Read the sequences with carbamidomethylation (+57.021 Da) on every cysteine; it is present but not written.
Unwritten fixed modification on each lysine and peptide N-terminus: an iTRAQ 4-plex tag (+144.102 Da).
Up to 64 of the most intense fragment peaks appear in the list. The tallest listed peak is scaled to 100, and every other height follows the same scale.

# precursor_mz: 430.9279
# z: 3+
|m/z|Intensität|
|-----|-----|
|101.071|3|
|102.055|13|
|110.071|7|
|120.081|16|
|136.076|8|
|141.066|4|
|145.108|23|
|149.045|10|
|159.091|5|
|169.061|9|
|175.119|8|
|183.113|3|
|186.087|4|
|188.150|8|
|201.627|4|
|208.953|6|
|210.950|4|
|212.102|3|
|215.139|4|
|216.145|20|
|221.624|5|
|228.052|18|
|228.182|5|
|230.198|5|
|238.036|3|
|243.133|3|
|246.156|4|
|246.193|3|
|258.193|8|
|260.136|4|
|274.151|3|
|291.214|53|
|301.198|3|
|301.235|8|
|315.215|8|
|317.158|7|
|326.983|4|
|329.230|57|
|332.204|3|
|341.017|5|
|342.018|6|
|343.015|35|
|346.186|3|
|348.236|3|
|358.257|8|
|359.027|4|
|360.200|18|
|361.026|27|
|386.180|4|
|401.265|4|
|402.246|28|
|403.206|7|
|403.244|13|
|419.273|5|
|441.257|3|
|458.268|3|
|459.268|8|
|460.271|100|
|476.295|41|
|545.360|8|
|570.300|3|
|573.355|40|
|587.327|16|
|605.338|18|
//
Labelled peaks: 291.214 is y1, 419.273 is y2, 476.295 is y3, 605.338 is y4, 216.145 is b1, 329.230 is b2, 460.271 is b3, 573.355 is b4, 401.265 is y2-H2O, 402.246 is y2-NH3, 201.627 is y2-NH3++, 459.268 is y3-NH3, 587.327 is y4-H2O, 188.150 is a1, 301.235 is a2, 545.360 is a4, 186.087 is internal GQ, 215.139 is internal LE-CO, 243.133 is internal LE, 101.071 is Q immonium, 102.055 is E immonium, 145.108 is cleaved tag
Peptide call: AIMLLEGQK, probability 0.99
PTMs: only the fixed ones
Formula: C52[13C]6H103N13[15N]2O15S
Theoretical neutral mass: 1289.7621 Da
Error: -0.2 ppm
Intensity explained: 61%
Taxon: Mus musculus

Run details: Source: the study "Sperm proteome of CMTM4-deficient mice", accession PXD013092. The sample analysed here came from Mus musculus. Peptides were produced with trypsin as the protease. Data were collected on Q Exactive.